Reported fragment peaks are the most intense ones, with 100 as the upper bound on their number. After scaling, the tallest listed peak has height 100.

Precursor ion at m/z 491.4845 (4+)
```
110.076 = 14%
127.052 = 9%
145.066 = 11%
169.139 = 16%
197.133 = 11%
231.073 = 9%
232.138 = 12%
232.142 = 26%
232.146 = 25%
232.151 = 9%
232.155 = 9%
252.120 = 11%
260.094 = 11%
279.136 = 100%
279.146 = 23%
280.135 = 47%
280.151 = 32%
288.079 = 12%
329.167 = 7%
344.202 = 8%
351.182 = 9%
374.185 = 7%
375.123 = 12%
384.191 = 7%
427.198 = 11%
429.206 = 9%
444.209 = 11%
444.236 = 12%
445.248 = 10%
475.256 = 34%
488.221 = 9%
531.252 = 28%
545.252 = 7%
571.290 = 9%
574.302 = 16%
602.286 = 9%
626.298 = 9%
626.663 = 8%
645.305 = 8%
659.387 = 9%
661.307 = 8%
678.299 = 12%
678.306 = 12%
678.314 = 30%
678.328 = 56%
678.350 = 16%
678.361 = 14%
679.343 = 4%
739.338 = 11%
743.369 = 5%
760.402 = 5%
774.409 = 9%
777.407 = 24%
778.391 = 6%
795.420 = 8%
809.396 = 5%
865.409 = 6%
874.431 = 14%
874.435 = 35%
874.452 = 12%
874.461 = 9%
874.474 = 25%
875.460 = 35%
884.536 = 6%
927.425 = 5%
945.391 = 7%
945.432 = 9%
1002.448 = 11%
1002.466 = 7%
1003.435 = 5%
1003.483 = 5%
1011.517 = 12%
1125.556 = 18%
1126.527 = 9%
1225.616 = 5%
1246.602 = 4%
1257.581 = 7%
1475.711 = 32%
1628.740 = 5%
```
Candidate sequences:
#1 SGDDLGGHVNHPVFSPDGR, 0.99
Chemical formula: C83H123N27O29
Calculated mass: 1961.8980 Da
Backbone bonds with an ion: 12 of 18
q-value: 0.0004
Order not fixed by the main ion series: S1-G2, G6-V9, P16-D17, G18-R19
Marked peaks: b2-H2O 127.052, b2 145.066, y2 232.142, b3 260.094, y3-H2O 329.167, int(PVF) 344.202, int(HVN) 351.182, b4 375.123, y4-NH3 427.198, b13+++ 429.206, y4 444.209, b5 488.221, y5 531.252, b11++ 545.252, y6-NH3 661.307, y6 678.314, y7 777.407, y8 874.435, y9 1011.517, y10 1125.556, y14 1475.711

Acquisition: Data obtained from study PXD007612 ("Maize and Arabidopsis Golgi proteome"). The study covers Arabidopsis thaliana and Zea mays. Protein digestion was performed with trypsin. Acquisition instrument: TripleTOF 5600.